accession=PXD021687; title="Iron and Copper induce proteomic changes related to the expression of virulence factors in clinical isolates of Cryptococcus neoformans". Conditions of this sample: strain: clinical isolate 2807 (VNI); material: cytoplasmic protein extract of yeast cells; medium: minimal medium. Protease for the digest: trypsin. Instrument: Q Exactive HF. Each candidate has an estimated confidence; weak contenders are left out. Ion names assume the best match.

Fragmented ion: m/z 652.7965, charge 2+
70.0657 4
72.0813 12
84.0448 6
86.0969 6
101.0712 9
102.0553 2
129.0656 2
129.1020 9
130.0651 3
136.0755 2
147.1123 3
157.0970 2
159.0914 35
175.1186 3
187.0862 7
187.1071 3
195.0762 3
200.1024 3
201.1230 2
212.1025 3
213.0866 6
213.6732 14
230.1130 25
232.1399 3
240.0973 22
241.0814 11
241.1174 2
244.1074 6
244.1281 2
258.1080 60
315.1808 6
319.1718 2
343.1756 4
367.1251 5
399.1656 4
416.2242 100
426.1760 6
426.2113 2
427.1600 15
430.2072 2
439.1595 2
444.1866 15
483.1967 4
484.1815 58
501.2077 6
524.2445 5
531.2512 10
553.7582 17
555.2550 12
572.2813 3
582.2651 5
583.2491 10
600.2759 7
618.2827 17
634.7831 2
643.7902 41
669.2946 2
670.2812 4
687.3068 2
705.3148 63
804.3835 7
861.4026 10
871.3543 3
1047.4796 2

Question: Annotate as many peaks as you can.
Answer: y1 175.12; y2 232.14; y3 319.17; y4 416.22; y5 531.25; y6 618.28; y7 705.31; y8 804.38; y9 861.40; y10 1047.48; y10(2+) 524.24; b2 258.11; b3 444.19; b4 501.21; b5 600.28; b6 687.31; b2-H2O 240.10; b2-NH3 241.08; b3-H2O 426.18; b3-NH3 427.16; b4-H2O 483.20; b4-NH3 484.18; b5-H2O 582.27; b5-NH3 583.25; b6-H2O 669.29; b6-NH3 670.28; b8-H2O 871.35; a1 101.07; a2 230.11; a5 572.28; precursor-H2O(2+) 643.79; int GV-CO 129.10; int GV 157.10; int VS 187.11; int DP 213.09; int WG 244.11; int GVS 244.13; int WGV 343.18; int WGVS 430.21; imm P 70.07; imm V 72.08; imm E-H2O 84.04; imm E 102.06; imm W 159.09

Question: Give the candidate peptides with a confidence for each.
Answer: QEWGVSSDPSGR, near certain

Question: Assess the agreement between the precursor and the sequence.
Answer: Calc. m/z 652.7969, error -0.6 ppm.

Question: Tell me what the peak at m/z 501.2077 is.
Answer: Identity of m/z 501.2077: b4 - the first 4 residues (QEWG), charge 1+.

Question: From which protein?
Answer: asparagine synthase (glutamine-hydrolyzing) (CNAG_05425, J9VX68), residues 565 to 576.